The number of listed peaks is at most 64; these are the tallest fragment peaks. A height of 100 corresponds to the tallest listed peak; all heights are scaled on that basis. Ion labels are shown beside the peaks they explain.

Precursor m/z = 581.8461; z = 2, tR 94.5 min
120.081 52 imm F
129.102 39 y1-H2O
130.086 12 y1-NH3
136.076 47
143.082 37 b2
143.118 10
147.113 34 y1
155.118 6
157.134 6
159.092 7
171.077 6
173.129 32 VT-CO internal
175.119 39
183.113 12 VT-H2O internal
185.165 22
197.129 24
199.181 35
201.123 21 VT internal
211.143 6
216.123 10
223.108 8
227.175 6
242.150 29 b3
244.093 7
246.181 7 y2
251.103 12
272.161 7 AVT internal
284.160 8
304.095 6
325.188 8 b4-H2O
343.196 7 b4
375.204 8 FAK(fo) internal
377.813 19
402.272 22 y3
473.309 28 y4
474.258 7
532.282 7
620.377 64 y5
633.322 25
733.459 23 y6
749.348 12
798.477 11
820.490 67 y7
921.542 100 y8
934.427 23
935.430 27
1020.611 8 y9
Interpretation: AAVTSLFAK(fo)VK
ID confidence: good
Chemical formula: C54H91N13O15
Mass error: +1.6 ppm
Source protein: Hemoglobin fetal subunit beta (P02081)
Protein positions: 8-18
Protein's organism: Bos taurus
Residues whose order the peaks leave open: none

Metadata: Species: Homo sapiens. The sample: strain: LX-2; material: hepatic stellate cell lysate (in vitro labeling); comparison: 20 µM DP-PT probe versus 20 µM DP-PT probe plus 100 µM DP. Enzymatic digestion was performed using trypsin. Tandem mass spectra were obtained on Q Exactive by means of HCD fragmentation.